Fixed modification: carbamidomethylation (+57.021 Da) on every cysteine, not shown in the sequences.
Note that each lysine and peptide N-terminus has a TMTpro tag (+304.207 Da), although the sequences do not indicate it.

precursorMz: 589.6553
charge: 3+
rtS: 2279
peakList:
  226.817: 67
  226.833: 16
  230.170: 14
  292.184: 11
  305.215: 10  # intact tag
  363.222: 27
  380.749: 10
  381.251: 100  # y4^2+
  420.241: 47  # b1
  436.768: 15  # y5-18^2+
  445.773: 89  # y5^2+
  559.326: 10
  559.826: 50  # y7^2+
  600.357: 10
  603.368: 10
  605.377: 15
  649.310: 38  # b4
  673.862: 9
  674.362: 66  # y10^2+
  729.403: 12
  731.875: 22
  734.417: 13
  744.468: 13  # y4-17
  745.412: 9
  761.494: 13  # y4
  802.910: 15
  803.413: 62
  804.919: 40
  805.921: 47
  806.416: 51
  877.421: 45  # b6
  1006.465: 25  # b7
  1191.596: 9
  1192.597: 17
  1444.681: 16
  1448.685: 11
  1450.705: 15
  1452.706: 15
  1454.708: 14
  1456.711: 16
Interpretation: N[Deamidated]GGDIDEPGKR
ID confidence: 70%
Neutral mass: 1765.944 Da

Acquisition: Proteins were cut into peptides with trypsin. The mass spectrometer was Orbitrap Fusion Lumos.